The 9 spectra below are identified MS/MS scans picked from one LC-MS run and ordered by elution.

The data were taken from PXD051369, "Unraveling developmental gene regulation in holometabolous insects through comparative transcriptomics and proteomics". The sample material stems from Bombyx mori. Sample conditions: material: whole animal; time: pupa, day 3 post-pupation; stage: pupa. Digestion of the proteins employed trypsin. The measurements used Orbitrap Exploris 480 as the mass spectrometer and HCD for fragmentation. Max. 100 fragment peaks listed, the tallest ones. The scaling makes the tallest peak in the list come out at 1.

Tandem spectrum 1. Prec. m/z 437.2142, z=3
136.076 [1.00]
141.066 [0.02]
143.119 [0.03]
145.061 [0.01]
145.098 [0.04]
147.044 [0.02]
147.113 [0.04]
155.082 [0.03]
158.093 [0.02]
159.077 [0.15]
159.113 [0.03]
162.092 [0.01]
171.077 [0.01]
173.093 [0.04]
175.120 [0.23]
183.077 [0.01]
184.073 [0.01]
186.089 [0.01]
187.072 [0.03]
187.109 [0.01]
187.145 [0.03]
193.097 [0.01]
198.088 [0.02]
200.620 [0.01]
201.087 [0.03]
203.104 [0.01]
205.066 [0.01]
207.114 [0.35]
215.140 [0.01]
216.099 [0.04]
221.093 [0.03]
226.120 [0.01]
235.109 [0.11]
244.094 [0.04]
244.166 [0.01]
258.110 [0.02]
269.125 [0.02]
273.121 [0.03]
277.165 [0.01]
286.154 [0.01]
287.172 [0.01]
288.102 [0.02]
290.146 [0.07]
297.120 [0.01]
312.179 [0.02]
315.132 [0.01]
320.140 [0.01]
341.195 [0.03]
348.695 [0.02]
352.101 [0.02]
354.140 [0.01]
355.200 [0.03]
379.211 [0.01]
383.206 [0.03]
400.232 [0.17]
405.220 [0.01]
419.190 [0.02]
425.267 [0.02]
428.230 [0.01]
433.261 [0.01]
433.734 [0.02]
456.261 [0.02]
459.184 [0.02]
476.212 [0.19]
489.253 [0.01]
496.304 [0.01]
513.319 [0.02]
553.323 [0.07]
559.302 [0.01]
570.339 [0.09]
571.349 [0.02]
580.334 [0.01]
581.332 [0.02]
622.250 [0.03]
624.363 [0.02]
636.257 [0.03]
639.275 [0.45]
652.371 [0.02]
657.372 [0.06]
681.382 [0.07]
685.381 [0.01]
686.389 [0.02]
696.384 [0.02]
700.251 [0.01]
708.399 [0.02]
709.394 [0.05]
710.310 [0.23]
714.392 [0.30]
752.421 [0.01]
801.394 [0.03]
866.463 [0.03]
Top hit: GGEAEGGAGAGALHR
Conf.: highly likely, 90%
Theoretical neutral mass: 1308.6171 Da; Backbone bonds with an ion: 12 of 14
Matched peaks: 175.120 = y1; 312.179 = y2; 425.267 = y3; 496.304 = y4; 553.323 = y5; 277.165 = y5(2+); 624.363 = y6; 681.382 = y7; 341.195 = y7(2+); 752.421 = y8; 405.220 = y9(2+); 866.463 = y10; 433.734 = y10(2+); 244.094 = b3; 315.132 = b4; 158.093 = y1-NH3; 489.253 = y11-H2O(2+); 297.120 = b4-H2O; 216.099 = a3
Likely co-fragmented peptide: SAGSGLPQR (2+), giving 159.077 = b2; 400.232 = y3; 513.319 = y4; 570.339 = y5; 657.372 = y6; 714.392 = y7

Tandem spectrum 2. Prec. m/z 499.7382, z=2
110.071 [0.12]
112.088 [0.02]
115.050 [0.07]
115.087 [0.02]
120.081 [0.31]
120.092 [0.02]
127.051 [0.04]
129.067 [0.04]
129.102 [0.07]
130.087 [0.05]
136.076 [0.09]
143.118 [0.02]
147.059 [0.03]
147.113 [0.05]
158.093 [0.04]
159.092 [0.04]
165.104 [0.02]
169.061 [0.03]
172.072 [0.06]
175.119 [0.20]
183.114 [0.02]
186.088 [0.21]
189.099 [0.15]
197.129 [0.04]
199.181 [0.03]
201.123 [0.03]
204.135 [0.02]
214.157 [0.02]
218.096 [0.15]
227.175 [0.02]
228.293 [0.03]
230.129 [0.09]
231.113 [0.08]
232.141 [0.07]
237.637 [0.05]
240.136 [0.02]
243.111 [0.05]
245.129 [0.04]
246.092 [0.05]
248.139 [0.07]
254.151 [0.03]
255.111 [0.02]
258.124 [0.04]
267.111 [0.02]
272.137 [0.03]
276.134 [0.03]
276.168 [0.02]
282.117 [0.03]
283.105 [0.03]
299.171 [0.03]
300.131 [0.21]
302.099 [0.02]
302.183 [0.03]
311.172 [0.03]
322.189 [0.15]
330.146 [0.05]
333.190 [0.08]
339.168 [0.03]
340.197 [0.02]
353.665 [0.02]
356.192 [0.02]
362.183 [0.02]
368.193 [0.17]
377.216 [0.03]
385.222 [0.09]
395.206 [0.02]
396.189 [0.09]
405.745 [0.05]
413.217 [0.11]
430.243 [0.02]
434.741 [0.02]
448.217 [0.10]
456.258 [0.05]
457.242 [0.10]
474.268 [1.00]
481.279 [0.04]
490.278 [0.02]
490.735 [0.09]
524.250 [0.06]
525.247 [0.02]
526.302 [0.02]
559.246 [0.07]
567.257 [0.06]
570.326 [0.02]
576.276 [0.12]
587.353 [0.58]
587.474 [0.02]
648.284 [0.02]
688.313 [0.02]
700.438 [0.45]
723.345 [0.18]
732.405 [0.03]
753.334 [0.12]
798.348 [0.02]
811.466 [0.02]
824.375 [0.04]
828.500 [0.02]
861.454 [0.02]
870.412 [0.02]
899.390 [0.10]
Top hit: QFFQDSAR
Conf.: almost certain, 99%
Theoretical neutral mass: 997.4617 Da; Backbone bonds with an ion: 6 of 7
Matched peaks: 175.119 = y1; 333.190 = y3; 448.217 = y4; 576.276 = y5; 723.345 = y6; 870.412 = y7; 276.134 = b2; 158.093 = y1-NH3; 559.246 = y5-NH3; 353.665 = y6-NH3(2+); 258.124 = b2-H2O; 648.284 = b5-H2O; 248.139 = a2; 395.206 = a3; 490.735 = parent-H2O(2+); 112.088 = imm R-NH3; 120.081 = imm F
Likely co-fragmented peptide: GGGQIIPTTR (2+), giving 115.050 = b2; 172.072 = b3; 276.168 = y2; 300.131 = b4; 377.216 = y3; 413.217 = b5; 474.268 = y4; 526.302 = b6; 587.353 = y5; 700.438 = y6; 828.500 = y7

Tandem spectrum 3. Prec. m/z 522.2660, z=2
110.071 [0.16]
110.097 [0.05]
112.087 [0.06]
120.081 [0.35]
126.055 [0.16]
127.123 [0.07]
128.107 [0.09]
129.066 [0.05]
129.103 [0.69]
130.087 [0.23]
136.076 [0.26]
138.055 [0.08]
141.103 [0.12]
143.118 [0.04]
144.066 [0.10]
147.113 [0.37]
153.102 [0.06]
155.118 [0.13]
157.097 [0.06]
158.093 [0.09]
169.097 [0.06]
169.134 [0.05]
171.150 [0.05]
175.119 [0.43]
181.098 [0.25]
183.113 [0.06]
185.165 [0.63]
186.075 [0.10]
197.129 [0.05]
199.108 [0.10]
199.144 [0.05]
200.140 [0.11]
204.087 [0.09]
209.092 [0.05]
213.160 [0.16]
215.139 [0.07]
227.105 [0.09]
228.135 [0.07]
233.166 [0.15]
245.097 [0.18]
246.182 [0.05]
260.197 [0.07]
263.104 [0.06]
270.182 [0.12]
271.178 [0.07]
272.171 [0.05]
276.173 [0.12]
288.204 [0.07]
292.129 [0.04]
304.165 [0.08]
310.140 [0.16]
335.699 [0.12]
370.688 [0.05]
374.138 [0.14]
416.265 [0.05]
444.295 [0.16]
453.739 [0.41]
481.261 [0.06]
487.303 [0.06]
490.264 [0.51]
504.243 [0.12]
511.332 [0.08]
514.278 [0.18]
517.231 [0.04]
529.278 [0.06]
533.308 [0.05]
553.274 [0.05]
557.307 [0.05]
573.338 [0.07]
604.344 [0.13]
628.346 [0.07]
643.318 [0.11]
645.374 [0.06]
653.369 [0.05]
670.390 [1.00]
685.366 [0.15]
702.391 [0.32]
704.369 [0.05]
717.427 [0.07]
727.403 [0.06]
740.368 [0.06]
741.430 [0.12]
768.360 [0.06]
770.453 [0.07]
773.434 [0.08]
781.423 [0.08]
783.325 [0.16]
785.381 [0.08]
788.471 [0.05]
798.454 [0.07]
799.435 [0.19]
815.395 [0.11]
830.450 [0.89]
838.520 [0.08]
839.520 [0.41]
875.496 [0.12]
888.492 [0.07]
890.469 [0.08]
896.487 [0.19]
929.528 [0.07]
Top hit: M[Oxidation]PEPEGVLR
Conf.: almost certain, 99%
Theoretical neutral mass: 1042.5117 Da; Backbone bonds with an ion: 7 of 8
Matched peaks: 175.119 = y1; 288.204 = y2; 444.295 = y4; 573.338 = y5; 670.390 = y6; 335.699 = y6(2+); 799.435 = y7; 896.487 = y8; 245.097 = b2; 374.138 = b3; 158.093 = y1-NH3; 271.178 = y2-NH3; 653.369 = y6-NH3; 781.423 = y7-H2O; 181.098 = b2-CH4SO; 310.140 = b3-CH4SO; 490.264 = parent-CH4SO(2+); 112.087 = imm R-NH3
Likely co-fragmented peptide: LVGAGGTAAGLR (2+), giving 213.160 = b2; 270.182 = b3; 416.265 = y4; 487.303 = y5; 645.374 = y7; 702.391 = y8; 773.434 = y9; 830.450 = y10

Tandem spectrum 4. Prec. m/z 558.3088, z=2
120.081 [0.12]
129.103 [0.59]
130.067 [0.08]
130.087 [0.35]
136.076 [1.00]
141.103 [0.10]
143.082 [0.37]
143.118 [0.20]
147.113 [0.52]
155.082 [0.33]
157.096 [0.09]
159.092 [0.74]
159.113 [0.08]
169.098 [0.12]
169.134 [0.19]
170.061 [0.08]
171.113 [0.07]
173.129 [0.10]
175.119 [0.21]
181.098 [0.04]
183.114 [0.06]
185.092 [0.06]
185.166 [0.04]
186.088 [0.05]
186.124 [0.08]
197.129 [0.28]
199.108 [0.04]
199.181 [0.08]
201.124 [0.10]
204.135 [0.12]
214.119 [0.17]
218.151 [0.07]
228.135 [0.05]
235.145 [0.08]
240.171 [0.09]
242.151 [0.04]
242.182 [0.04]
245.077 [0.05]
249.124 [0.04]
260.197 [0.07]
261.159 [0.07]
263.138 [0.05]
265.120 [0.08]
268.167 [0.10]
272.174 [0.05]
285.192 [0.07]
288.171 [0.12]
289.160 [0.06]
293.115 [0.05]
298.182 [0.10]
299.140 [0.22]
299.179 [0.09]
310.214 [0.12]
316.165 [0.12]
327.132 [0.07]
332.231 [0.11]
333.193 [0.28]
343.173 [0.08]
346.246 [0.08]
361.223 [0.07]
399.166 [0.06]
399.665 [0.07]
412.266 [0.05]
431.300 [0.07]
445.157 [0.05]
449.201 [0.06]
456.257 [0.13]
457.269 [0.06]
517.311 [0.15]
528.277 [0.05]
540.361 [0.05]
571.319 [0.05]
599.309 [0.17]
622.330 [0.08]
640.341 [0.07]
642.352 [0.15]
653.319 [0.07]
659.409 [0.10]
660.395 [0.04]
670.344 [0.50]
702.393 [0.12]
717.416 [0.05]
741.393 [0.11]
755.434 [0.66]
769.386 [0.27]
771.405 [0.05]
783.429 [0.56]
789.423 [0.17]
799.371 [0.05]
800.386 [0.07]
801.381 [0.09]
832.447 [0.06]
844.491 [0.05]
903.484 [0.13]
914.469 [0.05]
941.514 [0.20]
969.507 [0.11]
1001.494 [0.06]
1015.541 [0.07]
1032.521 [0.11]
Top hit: RWANAAIWK
Conf.: almost certain, 99%
Theoretical neutral mass: 1114.6036 Da; Backbone bonds with an ion: 5 of 8
Matched peaks: 147.113 = y1; 333.193 = y2; 517.311 = y4; 702.393 = y6; 599.309 = b5; 670.344 = b6; 783.429 = b7; 969.507 = b8; 129.103 = y1-H2O; 130.087 = y1-NH3; 316.165 = y2-NH3; 571.319 = y5-NH3; 653.319 = b6-NH3; 642.352 = a6; 755.434 = a7; 941.514 = a8; 159.092 = imm W
Likely co-fragmented peptide: AAAVYYEADEELKAK (3+), giving 143.082 = b2; 214.119 = b3; 218.151 = y2; 346.246 = y3; 717.416 = y6; 832.447 = y7; 903.484 = y8; 1032.521 = y9

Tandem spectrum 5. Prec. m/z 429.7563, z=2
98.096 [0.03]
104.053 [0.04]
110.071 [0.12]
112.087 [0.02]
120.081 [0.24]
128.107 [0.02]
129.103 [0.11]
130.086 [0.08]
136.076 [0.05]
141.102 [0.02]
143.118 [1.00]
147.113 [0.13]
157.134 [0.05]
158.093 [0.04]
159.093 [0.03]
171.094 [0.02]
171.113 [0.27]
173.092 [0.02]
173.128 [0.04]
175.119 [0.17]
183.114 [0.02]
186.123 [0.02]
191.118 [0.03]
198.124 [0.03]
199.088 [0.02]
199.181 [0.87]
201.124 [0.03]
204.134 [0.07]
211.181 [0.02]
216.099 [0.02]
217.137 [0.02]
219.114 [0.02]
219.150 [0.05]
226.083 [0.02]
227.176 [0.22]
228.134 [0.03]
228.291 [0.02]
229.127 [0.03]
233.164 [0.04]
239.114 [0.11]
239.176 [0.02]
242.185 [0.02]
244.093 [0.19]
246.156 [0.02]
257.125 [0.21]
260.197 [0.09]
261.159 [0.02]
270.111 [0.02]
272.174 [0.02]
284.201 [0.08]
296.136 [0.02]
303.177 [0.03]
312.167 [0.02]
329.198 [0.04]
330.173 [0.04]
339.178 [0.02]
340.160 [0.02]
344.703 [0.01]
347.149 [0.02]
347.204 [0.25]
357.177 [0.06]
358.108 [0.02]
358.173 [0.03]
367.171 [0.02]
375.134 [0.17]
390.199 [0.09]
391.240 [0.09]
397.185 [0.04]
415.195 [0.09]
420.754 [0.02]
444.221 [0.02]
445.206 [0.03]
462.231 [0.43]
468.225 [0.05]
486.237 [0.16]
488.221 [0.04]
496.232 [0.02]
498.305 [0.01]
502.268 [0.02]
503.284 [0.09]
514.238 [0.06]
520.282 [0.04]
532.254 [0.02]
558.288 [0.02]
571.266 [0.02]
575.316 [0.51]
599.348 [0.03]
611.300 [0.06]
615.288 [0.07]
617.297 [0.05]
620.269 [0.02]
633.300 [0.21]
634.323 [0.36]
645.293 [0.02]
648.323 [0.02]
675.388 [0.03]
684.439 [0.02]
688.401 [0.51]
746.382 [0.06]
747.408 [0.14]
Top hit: GILLDTAR
Conf.: almost certain, 98%
Theoretical neutral mass: 857.4971 Da; Backbone bonds with an ion: 6 of 7
Matched peaks: 175.119 = y1; 246.156 = y2; 347.204 = y3; 462.231 = y4; 575.316 = y5; 688.401 = y6; 344.703 = y6(2+); 171.113 = b2; 284.201 = b3; 158.093 = y1-NH3; 229.127 = y2-NH3; 444.221 = y4-H2O; 445.206 = y4-NH3; 558.288 = y5-NH3; 143.118 = a2; 420.754 = parent-H2O(2+); 112.087 = imm R-NH3

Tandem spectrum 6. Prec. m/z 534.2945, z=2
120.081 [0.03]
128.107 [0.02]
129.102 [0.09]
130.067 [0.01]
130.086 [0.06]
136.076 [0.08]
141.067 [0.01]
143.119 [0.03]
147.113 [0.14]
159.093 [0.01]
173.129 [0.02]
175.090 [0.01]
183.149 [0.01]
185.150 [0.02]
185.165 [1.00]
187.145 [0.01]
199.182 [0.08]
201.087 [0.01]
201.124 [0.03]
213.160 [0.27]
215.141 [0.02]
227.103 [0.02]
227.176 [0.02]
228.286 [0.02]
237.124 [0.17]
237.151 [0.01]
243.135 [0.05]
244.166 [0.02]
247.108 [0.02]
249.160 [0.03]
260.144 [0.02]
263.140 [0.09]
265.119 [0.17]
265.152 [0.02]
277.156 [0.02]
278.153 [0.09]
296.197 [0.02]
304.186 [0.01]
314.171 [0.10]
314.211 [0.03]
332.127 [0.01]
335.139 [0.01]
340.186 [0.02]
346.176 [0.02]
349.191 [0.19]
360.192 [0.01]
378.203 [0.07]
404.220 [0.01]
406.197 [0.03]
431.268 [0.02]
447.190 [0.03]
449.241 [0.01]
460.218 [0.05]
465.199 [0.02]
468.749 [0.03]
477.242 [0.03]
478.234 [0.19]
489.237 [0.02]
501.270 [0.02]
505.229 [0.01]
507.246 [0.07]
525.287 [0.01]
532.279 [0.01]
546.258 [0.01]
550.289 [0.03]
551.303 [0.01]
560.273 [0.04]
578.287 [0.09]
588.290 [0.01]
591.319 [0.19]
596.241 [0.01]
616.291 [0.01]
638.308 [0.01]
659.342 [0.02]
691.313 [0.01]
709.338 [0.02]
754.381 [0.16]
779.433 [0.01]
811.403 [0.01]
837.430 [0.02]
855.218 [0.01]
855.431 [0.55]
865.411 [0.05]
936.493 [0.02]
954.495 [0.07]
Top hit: LVTYIEAMK
Conf.: almost certain, 99%
Theoretical neutral mass: 1066.5733 Da; Backbone bonds with an ion: 8 of 8
Matched peaks: 147.113 = y1; 278.153 = y2; 349.191 = y3; 478.234 = y4; 591.319 = y5; 754.381 = y6; 855.431 = y7; 954.495 = y8; 213.160 = b2; 314.211 = b3; 129.102 = y1-H2O; 130.086 = y1-NH3; 260.144 = y2-H2O; 936.493 = y8-H2O; 468.749 = y8-H2O(2+); 296.197 = b3-H2O; 185.165 = a2; 525.287 = parent-H2O(2+); 173.129 = internal VT-CO; 201.087 = internal EA; 201.124 = internal VT; 215.141 = internal IE-CO; 237.124 = internal TY-CO; 243.135 = internal IE; 247.108 = internal TY-H2O; 249.160 = internal YI-CO; 265.119 = internal TY; 277.156 = internal YI; 314.171 = internal IEA; 332.127 = internal EAM; 360.192 = internal TYI-H2O; 378.203 = internal TYI; 406.197 = internal YIE; 507.246 = internal TYIE; 136.076 = imm Y

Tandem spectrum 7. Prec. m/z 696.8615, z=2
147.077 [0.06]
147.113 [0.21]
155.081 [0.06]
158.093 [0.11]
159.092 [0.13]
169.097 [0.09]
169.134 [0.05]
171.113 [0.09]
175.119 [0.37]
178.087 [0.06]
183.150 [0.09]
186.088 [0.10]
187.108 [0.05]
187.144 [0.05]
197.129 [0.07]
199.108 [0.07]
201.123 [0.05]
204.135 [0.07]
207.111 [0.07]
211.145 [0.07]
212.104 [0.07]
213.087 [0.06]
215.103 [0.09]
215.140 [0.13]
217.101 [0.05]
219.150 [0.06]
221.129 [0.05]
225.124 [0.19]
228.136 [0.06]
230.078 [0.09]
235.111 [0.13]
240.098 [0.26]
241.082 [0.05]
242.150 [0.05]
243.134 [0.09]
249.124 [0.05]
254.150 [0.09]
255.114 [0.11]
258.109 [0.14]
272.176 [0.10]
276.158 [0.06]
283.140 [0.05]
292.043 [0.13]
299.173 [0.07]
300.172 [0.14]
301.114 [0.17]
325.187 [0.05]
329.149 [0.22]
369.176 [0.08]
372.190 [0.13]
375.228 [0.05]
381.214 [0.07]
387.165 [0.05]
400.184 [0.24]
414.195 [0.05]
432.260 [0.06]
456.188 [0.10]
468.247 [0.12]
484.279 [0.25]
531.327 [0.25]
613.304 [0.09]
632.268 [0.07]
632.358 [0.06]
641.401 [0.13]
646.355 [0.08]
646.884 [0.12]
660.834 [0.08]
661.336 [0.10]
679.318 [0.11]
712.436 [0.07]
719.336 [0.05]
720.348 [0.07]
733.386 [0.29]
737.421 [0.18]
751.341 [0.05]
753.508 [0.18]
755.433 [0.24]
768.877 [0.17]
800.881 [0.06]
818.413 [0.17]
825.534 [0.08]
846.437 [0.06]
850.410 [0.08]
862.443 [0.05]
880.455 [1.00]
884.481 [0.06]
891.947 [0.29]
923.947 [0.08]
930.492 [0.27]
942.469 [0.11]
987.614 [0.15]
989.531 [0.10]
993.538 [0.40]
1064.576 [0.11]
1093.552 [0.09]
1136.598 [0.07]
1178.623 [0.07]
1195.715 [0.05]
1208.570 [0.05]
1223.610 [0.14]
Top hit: VDNAIFSDVGLSR
Conf.: almost certain, 99%
Theoretical neutral mass: 1391.7045 Da; Backbone bonds with an ion: 9 of 12
Matched peaks: 175.119 = y1; 432.260 = y4; 531.327 = y5; 646.355 = y6; 733.386 = y7; 880.455 = y8; 993.538 = y9; 1064.576 = y10; 1178.623 = y11; 215.103 = b2; 329.149 = b3; 400.184 = b4; 158.093 = y1-NH3; 862.443 = y8-H2O; 187.108 = a2; 372.190 = a4; 299.173 = internal NAI; 301.114 = internal DNA

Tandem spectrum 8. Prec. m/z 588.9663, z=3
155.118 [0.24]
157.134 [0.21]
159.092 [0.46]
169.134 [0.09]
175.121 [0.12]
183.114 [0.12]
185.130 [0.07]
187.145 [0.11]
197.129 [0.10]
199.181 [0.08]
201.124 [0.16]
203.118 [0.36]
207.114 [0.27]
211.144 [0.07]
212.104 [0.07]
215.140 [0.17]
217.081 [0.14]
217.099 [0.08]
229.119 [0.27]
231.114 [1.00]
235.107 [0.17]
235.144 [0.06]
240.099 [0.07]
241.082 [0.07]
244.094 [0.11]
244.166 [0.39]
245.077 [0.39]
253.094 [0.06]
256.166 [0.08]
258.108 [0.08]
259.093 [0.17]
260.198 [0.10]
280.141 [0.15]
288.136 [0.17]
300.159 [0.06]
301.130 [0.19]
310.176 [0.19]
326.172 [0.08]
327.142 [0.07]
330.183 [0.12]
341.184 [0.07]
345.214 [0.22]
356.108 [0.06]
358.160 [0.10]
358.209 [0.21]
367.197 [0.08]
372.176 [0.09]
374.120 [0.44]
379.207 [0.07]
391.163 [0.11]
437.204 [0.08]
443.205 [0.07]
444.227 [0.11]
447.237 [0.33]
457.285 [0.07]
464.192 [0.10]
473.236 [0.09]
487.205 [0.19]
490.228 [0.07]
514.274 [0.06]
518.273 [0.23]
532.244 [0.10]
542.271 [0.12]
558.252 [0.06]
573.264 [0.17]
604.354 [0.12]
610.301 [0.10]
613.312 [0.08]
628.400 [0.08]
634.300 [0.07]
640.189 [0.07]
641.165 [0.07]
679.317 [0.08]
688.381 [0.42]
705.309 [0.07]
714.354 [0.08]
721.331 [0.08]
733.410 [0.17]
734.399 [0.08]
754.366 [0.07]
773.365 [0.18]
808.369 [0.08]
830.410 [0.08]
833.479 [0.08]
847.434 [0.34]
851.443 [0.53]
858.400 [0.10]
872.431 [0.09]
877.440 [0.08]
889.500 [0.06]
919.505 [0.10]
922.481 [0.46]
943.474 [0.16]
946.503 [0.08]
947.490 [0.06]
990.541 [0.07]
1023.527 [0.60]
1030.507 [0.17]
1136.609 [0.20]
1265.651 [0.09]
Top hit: AALDEELTAYVAAHYK
Conf.: almost certain, 99%
Theoretical neutral mass: 1763.8730 Da; Backbone bonds with an ion: 11 of 15
Matched peaks: 310.176 = y2; 447.237 = y3; 518.273 = y4; 688.381 = y6; 851.443 = y7; 922.481 = y8; 1023.527 = y9; 1136.609 = y10; 1265.651 = y11; 847.434 = y15(2+); 256.166 = b3; 280.141 = internal AAH; 356.108 = internal DEE-H2O; 358.160 = internal LDE; 372.176 = internal EEL; 374.120 = internal DEE; 379.207 = internal VAAH; 443.205 = internal AAHY; 487.205 = internal LDEE

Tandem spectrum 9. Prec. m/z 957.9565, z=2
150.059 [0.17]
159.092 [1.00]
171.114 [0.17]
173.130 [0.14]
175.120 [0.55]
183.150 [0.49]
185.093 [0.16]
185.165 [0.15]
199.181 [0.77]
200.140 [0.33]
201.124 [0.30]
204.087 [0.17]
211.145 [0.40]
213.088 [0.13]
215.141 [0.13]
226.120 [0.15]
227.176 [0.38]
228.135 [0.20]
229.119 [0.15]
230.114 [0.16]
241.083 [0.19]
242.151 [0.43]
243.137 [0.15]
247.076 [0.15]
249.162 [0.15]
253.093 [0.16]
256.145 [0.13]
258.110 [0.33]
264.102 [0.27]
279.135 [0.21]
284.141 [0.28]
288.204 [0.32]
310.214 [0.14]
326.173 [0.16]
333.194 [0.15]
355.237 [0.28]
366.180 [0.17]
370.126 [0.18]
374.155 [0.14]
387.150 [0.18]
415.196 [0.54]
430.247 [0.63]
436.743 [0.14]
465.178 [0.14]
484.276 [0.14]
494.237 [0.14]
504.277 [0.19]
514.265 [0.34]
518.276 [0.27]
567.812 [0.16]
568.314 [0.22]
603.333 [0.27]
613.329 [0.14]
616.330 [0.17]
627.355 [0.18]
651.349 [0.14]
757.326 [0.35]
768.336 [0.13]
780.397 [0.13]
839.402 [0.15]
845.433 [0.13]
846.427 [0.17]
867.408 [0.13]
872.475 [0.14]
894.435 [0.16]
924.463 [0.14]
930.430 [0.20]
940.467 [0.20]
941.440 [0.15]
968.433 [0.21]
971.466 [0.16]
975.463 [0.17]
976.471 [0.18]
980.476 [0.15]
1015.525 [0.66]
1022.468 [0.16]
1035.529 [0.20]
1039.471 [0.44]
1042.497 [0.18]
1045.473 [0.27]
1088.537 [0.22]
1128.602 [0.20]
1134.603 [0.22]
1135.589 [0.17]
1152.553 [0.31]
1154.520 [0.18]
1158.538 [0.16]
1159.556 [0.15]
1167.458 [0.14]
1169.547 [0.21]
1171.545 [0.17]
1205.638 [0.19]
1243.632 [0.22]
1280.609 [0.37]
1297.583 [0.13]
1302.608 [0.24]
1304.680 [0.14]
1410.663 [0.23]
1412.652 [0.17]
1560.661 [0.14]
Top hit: LLQEEMEATLHDIQNM
Conf.: almost certain, 99%
Theoretical neutral mass: 1913.8863 Da; Backbone bonds with an ion: 12 of 15
Matched peaks: 150.059 = y1; 264.102 = y2; 757.326 = y6; 971.466 = y8; 1042.497 = y9; 1171.545 = y10; 1302.608 = y11; 1560.661 = y13; 227.176 = b2; 355.237 = b3; 484.276 = b4; 613.329 = b5; 1045.473 = b9; 1410.663 = b12; 247.076 = y2-NH3; 1154.520 = y10-NH3; 199.181 = a2